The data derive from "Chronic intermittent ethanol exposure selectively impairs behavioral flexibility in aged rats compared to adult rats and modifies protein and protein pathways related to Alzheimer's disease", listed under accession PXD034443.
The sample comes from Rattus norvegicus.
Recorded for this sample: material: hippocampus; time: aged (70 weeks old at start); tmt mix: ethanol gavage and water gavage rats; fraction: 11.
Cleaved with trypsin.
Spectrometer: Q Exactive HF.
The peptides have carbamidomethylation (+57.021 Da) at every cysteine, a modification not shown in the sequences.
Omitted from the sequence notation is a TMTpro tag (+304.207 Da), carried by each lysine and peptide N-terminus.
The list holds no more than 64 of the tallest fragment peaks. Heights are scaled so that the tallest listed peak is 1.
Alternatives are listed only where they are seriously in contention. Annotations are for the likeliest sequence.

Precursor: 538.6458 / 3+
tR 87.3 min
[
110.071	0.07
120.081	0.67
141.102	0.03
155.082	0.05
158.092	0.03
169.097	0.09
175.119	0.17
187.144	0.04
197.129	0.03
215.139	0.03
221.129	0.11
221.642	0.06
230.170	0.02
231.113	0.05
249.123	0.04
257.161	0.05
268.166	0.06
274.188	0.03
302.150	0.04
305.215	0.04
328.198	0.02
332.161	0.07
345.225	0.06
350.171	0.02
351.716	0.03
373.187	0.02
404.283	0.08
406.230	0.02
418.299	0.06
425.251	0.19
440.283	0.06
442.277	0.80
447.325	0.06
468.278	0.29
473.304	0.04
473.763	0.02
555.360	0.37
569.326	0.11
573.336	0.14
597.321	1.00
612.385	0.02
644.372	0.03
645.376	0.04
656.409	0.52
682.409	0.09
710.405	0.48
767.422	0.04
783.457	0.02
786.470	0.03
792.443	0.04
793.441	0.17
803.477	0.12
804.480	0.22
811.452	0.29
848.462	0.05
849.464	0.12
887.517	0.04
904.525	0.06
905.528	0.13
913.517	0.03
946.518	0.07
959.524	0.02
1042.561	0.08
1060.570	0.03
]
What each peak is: 175.119 y1, 274.188 y2, 345.225 y3, 442.277 y4, 221.642 y4++, 555.360 y5, 656.409 y6, 803.477 y7, 904.525 y8, 468.278 b1, 597.321 b2, 710.405 b3, 811.452 b4, 158.092 y1-NH3, 257.161 y2-NH3, 328.198 y3-NH3, 425.251 y4-NH3, 793.441 b4-H2O, 440.283 a1, 569.326 a2, 682.409 a3, 783.457 a4, 141.102 PA-CO internal, 169.097 PA internal, 187.144 IT-CO internal, 197.129 IT-H2O internal, 215.139 IT internal, 221.129 TF-CO internal, 231.113 TF-H2O internal, 249.123 TF internal, 268.166 PAV internal, 332.161 TFT-H2O internal, 350.171 TFT internal, 120.081 immonium F, 305.215 whole tag
Shortlist:
1. YEITFTLPAVR - very high, 99%
Monoisotopic mass: 1612.9149 Da
Precursor mass error: +0.4 ppm
Matched intensity: 79%
Bond coverage: 10 of 10
From protein: Adipose-secreted signaling protein (Adissp, Q4KM45)
Location: 64-74
Taxon: Rattus norvegicus
Measured neutral mass: 1612.916 Da